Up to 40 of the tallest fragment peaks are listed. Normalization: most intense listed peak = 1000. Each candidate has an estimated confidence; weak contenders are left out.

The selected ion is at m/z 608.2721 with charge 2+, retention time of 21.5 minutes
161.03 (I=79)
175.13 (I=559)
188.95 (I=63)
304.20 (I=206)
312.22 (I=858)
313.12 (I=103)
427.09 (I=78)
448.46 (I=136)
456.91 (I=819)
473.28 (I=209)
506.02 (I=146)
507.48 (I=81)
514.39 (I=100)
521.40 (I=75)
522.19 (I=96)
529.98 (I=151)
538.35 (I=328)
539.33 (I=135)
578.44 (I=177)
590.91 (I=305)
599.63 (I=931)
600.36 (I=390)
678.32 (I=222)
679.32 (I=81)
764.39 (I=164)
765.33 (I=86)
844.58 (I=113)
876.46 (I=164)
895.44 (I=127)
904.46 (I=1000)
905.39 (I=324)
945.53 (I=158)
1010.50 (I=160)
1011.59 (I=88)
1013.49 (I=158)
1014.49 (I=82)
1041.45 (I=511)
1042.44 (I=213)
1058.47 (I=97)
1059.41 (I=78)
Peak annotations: {"a2": 161.03, "y1": 175.13, "b2": 188.95, "b3": 304.20, "y2": 312.22, "y7++": 456.91, "y8++": 514.39, "b5": 522.19, "y4": 538.35, "y4 13C": 539.33, "prec-H2O++": 599.63, "b6": 678.32, "b6 13C": 679.32, "y6-NH3": 764.39, "y6-NH3 13C": 765.33, "a8": 876.46, "y7-NH3": 895.44, "b8": 904.46, "b8 13C": 905.39, "y8-NH3": 1010.50, "y8-NH3 13C": 1011.59, "a9": 1013.49, "b9": 1041.45, "b9 13C": 1042.44}
Peptide: GMDMSRPEHR
How sure: 0.99
Alternative assignments: none close
Mass error: +1.0 ppm; Explained intensity: 76%; Neutral mass: 1214.530 Da

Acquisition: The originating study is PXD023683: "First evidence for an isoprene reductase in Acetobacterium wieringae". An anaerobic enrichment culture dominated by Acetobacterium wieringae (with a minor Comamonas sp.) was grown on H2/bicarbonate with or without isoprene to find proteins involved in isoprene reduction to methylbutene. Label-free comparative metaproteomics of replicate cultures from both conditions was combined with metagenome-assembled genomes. Experimental condition: organism: enrichment culture (Acetobacterium wieringae and Comamonas sp.); material: cells; medium: H2/bicarbonate minimal medium; treatment: no isoprene; time: 10 days. The digest was prepared with trypsin. The spectra come from Orbitrap Fusion Lumos, and fragmentation was by HCD. MS2 resolution: low (0.5 m/z tolerance).